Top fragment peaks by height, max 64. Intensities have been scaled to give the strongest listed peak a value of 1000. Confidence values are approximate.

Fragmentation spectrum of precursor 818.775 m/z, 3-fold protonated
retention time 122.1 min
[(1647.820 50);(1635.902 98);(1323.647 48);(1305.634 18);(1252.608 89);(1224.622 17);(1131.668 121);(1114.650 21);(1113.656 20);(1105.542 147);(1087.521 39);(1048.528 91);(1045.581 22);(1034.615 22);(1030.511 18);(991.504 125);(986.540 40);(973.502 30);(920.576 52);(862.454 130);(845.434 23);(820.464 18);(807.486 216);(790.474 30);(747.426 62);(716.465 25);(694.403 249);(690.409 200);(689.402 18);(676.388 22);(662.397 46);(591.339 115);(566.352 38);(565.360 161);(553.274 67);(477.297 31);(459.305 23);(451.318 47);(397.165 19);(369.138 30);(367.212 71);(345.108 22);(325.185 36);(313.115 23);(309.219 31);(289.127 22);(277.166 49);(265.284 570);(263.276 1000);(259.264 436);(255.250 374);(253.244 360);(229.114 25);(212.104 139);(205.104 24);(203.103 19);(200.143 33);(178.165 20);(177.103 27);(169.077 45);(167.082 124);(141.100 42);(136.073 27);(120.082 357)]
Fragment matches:
y1 451.318
y2 565.360
y3 694.403
y4 807.486
y5 920.576
y6 1034.615
y7 1131.668
b2 477.297
b3 591.339
b4 690.409
b5 747.426
b6 862.454
b7 991.504
b8 1048.528
b9 1105.542
b10 1252.608
b11 1323.647
b14 1647.820
y3-H2O 676.388
y7-H2O 1113.656
y7-NH3 1114.650
b6-NH3 845.434
b8-H2O 1030.511
b9-H2O 1087.521
b11-H2O 1305.634
int(PNI) 325.185
Imm-F 120.082
Interpretation: (tmtpro)-ATNVGDEGGFAPNILENK(tmtpro), probability 0.99
Modifications: a TMTpro tag on the N-terminus and a TMTpro tag on K18 | Formula: C95[13C]14H174N24[15N]4O35 | Matched intensity: 39% | Backbone bonds with an ion: 16 of 17 | Cleavage: one end was not made by the enzyme | Residues whose order the peaks leave open: A1-T2

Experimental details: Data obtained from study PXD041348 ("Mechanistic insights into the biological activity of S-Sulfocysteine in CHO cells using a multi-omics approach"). The sample under study is from Cricetulus griseus. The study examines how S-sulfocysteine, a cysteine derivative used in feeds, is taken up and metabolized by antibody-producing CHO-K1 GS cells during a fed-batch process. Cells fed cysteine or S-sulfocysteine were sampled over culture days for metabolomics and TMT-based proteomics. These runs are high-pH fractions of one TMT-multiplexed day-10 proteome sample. Sample conditions: run type: fraction series; strain: CHO-K1 GS; material: cells; extract: tryptic peptides, high pH reversed-phase fraction; fraction: fraction 3. enzyme=trypsin. Spectra from timsTOF Pro.